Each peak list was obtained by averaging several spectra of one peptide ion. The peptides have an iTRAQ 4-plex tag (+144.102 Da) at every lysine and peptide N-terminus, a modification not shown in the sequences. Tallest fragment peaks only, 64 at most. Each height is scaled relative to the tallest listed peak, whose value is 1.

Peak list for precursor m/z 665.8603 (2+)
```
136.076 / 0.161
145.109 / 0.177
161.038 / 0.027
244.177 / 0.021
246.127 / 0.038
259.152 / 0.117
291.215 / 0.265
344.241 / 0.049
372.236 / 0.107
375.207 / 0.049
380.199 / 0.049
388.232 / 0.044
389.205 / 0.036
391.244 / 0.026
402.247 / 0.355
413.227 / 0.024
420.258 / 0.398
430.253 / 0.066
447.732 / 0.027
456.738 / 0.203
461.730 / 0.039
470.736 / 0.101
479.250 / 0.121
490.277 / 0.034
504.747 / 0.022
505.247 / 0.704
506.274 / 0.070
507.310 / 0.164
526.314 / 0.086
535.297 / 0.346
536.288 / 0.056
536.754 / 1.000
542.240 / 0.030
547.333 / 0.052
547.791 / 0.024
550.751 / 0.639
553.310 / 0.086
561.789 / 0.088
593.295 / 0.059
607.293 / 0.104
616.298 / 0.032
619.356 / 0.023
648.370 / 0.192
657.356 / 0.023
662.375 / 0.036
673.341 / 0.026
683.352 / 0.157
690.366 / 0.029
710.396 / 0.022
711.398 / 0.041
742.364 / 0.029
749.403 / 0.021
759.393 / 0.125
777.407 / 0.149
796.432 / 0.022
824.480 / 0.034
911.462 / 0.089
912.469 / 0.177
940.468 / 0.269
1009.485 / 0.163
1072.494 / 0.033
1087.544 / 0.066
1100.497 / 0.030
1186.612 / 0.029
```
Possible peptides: {"VFYEIDEK": "confident"}
Modified residues: only the fixed ones
Theoretical neutral mass: 1329.7060 Da
Share of listed intensity explained: 36%
Cleavages seen: 7 of 7
Matched peaks:
ion	m/z
y1	291.215
y2	420.258
y4	648.370
y5	777.407
y5++	389.205
y6	940.468
y6++	470.736
y7	1087.544
b1	244.177
b2	391.244
b4	683.352
b5	796.432
b6	911.462
y2-H2O	402.247
y5-H2O	759.393
y5-H2O++	380.199
y6-H2O++	461.730
b3-H2O	536.288
a3	526.314
precursor-NH3++	657.356
Imm-Y	136.076
whole tag	145.109

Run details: Taxon: Plasmodium falciparum. Fragmentation mode: HCD.